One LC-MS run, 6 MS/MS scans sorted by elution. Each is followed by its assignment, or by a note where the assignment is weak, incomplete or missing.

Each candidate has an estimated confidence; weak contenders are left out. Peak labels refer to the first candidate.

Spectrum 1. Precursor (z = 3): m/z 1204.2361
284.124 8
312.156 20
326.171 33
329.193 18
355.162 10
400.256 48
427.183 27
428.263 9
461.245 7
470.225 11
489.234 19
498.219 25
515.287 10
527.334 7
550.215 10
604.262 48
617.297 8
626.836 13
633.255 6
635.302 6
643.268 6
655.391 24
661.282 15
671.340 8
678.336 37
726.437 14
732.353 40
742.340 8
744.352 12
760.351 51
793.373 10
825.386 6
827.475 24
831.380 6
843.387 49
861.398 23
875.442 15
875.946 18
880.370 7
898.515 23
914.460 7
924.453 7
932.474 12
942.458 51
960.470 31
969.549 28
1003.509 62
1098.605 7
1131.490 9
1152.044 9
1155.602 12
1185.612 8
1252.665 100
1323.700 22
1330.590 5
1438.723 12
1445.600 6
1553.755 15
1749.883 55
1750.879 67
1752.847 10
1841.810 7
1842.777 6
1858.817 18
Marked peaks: 1252.665 = y_14 | 1750.879 = y_19+i | 1749.883 = y_19 | 969.549 = y_11 | 427.183 = internal PVDD | 498.219 = internal PVDDA | 827.475 = y_9 | 655.391 = y_7 | 898.515 = y_10 | 1323.700 = y_15 | 312.156 = internal PVD | 329.193 = y_3 | 875.946 = y_19(2+)+i | 1858.817 = b_19 | 1553.755 = y_17 | 875.442 = y_19(2+) | 726.437 = y_8 | 626.836 = y_14(2+) | 744.352 = b_8 | 1438.723 = y_16 | 1155.602 = y_13 | 355.162 = internal APGE | 1131.490 = b_12 | 428.263 = y_4 | 284.124 = internal DAP | 1098.605 = y_12 | 527.334 = y_5 | 880.370 = b_18(2+) | 831.380 = b_9 | 1445.600 = b_15 | 1330.590 = b_14
Candidate: AAAESKGESGQDQADEQGVPVDDAPGEAATAGAVVGPR via the M+3 peak
Certainty: confident

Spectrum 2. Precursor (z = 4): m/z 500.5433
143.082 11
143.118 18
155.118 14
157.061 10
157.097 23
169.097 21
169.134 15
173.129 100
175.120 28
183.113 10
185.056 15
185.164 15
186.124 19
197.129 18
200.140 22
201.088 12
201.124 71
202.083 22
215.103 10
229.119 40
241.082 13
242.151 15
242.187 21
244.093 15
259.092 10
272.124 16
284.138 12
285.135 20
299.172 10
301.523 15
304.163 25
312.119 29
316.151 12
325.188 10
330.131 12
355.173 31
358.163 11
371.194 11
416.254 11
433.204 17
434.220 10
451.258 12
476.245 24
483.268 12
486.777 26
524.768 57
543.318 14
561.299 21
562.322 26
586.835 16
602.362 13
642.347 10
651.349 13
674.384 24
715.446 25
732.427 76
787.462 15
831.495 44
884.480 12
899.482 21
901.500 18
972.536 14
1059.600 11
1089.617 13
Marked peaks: 732.427 = y_6 | 831.495 = y_7 | 562.322 = y_4 | 157.097 = b_2 | 242.187 = a_3 | 316.151 = y_2-NH3 | 1059.600 = y_9 | 416.254 = y_7(2+) | 434.220 = y_3
Candidate: GVLKVNETVDIVGIKTE(cam)K
Certainty: unlikely
Runners-up: GVLKVNETVDIVGIKTEK(cam), unlikely

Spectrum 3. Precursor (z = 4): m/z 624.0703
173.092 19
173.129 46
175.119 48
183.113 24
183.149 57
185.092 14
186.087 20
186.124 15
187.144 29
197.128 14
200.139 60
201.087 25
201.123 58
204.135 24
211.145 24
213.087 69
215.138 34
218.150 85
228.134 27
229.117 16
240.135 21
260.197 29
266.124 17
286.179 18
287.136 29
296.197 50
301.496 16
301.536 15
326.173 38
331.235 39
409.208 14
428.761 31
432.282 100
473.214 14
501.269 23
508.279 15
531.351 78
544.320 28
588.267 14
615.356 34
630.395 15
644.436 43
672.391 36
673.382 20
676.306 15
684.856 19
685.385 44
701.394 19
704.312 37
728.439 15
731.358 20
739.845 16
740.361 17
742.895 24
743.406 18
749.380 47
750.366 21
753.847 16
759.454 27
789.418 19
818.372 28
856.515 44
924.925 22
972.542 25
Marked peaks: 432.282 = y_4 | 218.150 = y_2 | 531.351 = y_5 | 200.139 = y_2-H2O | 201.123 = y_2-NH3 | 856.515 = y_8 | 644.436 = y_6 | 331.235 = y_3 | 326.173 = internal VEP | 704.312 = b_12(2+) | 428.761 = y_8(2+) | 287.136 = b_3 | 818.372 = b_14(2+) | 759.454 = y_7 | 286.179 = internal TLA | 753.847 = b_13(2+) | 473.214 = b_4
Candidate: TGQWFEHQAHQGVEPDIVTLAK via the M+2 peak
Certainty: confident

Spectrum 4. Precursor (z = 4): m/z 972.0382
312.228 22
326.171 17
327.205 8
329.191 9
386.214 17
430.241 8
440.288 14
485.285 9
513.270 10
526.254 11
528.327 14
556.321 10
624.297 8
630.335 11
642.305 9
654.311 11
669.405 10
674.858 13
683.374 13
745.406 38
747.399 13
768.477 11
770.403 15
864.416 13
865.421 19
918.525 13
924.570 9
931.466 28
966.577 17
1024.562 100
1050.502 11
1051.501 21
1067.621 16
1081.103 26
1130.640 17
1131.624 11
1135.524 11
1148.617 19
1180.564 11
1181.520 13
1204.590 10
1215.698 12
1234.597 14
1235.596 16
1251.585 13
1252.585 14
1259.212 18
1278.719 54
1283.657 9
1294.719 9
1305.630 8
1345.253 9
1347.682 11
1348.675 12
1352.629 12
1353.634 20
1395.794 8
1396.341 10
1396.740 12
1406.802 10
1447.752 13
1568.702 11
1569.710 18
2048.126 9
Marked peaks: 1024.562 = y_20(2+) | 1278.719 = y_13 | 1081.103 = y_21(2+) | 312.228 = b_3 | 1148.617 = y_34(3+) | 1259.212 = y_25(2+) | 1130.640 = y_22(2+) | 386.214 = y_4 | 326.171 = internal PLD | 440.288 = b_4 | 683.374 = y_20(3+) | 918.525 = y_18(2+) | 1215.698 = y_24(2+) | 526.254 = internal PLDAE | 654.311 = internal PLDAEQ | 768.477 = y_8 | 669.405 = y_7 | 513.270 = internal PDTAK | 1406.802 = y_14 | 556.321 = y_6 | 2048.126 = b_20 | 924.570 = y_10 | 1345.253 = y_27(2+) | 329.191 = y_3 | 485.285 = y_5 | 1294.719 = y_26(2+) | 1395.794 = y_28(2+) | 327.205 = internal VVQ
Candidate: IVVQPLDAEQTTASGLVIPDTAKEKPQEGVVLAVGPGR via the M+2 peak
Certainty: probable

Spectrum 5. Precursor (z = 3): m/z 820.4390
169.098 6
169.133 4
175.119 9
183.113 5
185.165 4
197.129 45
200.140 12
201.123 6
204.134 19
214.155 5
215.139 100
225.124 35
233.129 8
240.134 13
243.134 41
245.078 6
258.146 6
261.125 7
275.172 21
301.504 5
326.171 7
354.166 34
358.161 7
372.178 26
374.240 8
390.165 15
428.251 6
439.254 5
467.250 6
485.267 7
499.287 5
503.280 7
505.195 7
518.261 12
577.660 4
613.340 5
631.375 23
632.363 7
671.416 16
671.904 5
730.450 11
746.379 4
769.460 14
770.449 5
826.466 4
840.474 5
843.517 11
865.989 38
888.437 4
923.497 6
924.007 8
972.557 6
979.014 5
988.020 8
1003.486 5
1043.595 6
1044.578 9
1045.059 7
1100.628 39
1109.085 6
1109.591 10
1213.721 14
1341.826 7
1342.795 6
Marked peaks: -
Candidate: no peptide assigned

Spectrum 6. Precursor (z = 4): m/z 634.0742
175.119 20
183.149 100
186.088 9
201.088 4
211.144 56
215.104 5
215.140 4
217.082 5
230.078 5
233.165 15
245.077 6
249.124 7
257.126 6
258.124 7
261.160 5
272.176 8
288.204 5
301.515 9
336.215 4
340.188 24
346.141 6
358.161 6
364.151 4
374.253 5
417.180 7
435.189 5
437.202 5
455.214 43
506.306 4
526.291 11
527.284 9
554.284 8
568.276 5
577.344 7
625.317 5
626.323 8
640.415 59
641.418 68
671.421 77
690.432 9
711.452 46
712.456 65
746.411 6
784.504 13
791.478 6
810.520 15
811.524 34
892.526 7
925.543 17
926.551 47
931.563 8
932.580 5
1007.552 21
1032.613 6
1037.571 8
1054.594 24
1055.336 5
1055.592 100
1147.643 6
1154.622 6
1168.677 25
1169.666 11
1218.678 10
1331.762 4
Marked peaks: 671.421 = y_6 | 175.119 = y_1 | 784.504 = y_7 | 1218.678 = y_11 | 186.088 = b_2 | 931.563 = y_8 | 1147.643 = y_10 | 1032.613 = y_9 | 257.126 = b_3 | 374.253 = y_3 | 568.276 = b_6-H2O | 1331.762 = y_12 | 336.215 = y_6(2+)
Candidate: NAAETVNDEAWLADTFIPTVAKR via the M+1 peak
Certainty: likely
Runners-up: NAAETVN(deam)DEAWLADTFIPTVAKR, unlikely

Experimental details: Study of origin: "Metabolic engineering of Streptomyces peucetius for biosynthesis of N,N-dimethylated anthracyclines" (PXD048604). Taxon: Streptomyces peucetius subsp. caesius. The protease here was trypsin. Instrument = Q Exactive HF; fragmentation = HCD.